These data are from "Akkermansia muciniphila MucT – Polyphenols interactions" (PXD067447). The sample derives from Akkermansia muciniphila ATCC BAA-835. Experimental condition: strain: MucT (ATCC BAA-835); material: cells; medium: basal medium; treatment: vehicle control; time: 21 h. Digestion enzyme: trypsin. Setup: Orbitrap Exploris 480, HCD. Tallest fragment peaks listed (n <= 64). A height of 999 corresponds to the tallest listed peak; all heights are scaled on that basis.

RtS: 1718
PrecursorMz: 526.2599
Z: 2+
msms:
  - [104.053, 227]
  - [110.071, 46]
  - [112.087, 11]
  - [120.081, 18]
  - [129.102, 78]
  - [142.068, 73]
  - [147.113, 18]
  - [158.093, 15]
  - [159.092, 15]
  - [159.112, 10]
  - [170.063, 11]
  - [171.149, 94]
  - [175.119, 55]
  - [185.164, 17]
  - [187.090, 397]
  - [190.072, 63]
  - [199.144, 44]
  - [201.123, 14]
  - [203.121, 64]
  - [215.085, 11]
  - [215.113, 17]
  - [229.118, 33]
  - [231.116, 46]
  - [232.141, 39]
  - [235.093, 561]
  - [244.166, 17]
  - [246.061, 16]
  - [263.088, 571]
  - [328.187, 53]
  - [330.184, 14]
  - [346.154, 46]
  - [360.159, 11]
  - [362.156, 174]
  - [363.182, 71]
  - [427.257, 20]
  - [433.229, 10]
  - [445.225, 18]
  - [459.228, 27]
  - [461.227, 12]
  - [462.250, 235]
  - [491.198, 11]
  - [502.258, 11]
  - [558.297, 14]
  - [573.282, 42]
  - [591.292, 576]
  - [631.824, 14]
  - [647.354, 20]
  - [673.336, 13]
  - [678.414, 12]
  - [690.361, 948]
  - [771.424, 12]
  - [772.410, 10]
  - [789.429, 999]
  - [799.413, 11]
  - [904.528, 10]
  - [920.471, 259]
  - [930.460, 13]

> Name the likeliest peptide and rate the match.
MMVVEVMGR
Estimated confidence: almost certain, 99%

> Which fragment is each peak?
175.119 (y1); 232.141 (y2); 363.182 (y3); 462.250 (y4); 591.292 (y5); 690.361 (y6); 789.429 (y7); 920.471 (y8); 263.088 (b2); 362.156 (b3); 461.227 (b4); 158.093 (y1-NH3); 215.113 (y2-NH3); 346.154 (y3-NH3); 445.225 (y4-NH3); 573.282 (y5-H2O); 673.336 (y6-NH3); 771.424 (y7-H2O); 772.410 (y7-NH3); 235.093 (a2); 433.229 (a4); 171.149 (VV-CO internal); 199.144 (VV internal); 201.123 (VE-CO internal); 203.121 (MV-CO internal); 229.118 (VE internal); 231.116 (MV internal); 328.187 (VVE internal); 330.184 (MVV internal); 360.159 (EVM internal); 427.257 (VVEV internal); 459.228 (MVVE internal); 104.053 (imm. M); 112.087 (imm. R-NH3)

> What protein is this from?
ATP-dependent 6-phosphofructokinase (pfkA, B2UL30), residues 177 to 185.

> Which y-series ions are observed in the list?
y1, y2, y3, y4, y5, y6, y7 and y8.

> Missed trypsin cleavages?
The peptide contains none.